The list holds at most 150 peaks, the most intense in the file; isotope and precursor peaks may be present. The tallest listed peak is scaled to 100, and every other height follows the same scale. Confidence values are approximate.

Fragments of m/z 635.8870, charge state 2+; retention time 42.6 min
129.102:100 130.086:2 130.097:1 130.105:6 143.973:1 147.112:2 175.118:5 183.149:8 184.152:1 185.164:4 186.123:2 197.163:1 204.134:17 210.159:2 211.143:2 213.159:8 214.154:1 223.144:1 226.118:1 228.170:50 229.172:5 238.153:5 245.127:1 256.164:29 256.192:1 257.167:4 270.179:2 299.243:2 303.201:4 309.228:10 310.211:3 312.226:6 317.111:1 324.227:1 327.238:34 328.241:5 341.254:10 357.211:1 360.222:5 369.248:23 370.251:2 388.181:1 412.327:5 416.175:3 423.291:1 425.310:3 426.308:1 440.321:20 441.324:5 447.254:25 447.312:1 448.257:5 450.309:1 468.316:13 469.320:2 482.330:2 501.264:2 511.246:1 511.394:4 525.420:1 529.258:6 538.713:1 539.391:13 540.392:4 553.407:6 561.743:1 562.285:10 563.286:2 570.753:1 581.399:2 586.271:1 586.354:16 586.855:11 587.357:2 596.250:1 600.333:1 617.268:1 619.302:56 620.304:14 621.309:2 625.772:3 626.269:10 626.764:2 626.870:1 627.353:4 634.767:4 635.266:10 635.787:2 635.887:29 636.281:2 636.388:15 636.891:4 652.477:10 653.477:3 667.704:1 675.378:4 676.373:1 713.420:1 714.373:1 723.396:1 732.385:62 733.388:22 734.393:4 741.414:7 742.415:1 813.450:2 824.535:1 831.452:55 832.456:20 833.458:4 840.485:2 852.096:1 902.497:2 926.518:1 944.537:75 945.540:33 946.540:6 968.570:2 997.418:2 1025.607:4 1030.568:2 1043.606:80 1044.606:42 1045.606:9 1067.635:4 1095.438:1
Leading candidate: VKVLVLGDSGVGK
How sure: 99%
Modifications: none
Explained intensity: 82%
Species: Homo sapiens
Order taken from the database: none
Matched peaks:
m/z 129.102: y1-H2O
m/z 130.086: y1-NH3
m/z 130.105: y1-H2O+i
m/z 147.112: y1
m/z 185.164: internal VL-CO
m/z 186.123: y2-H2O
m/z 204.134: y2
m/z 210.159: b2-H2O
m/z 211.143: b2-NH3
m/z 213.159: internal VL
m/z 228.170: b2
m/z 229.172: b2+i
m/z 270.179: internal VLG
m/z 299.243: a3
m/z 303.201: y3
m/z 309.228: b3-H2O
m/z 310.211: b3-NH3
m/z 312.226: internal VLV
m/z 327.238: b3
m/z 328.241: b3+i
m/z 341.254: internal KVL
m/z 360.222: y4
m/z 412.327: a4
m/z 423.291: b4-NH3
m/z 425.310: internal VLVL
m/z 440.321: b4
m/z 441.324: b4+i
m/z 447.254: y5
m/z 448.257: y5+i
m/z 511.394: a5
m/z 539.391: b5
m/z 540.392: b5+i
m/z 562.285: y6
m/z 563.286: y6+i
m/z 586.354: y12(2+)
m/z 586.855: y12(2+)+i
m/z 587.357: y12(2+)+2i
m/z 619.302: y7
m/z 620.304: y7+i
m/z 621.309: y7+2i
m/z 635.887: precursor(2+)
m/z 636.388: precursor(2+)+i
m/z 636.891: precursor(2+)+2i
m/z 652.477: b6
m/z 653.477: b6+i
m/z 714.373: y8-H2O
m/z 732.385: y8
m/z 733.388: y8+i
m/z 734.393: y8+2i
m/z 813.450: y9-H2O
m/z 831.452: y9
m/z 832.456: y9+i
m/z 833.458: y9+2i
m/z 926.518: y10-H2O
m/z 944.537: y10
m/z 945.540: y10+i
m/z 946.540: y10+2i
m/z 968.570: b10
m/z 1043.606: y11
m/z 1044.606: y11+i
m/z 1045.606: y11+2i
m/z 1067.635: b11

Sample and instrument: Sample: Homo sapiens. The proteins underwent trypsin digestion. Ion dissociation was performed by HCD.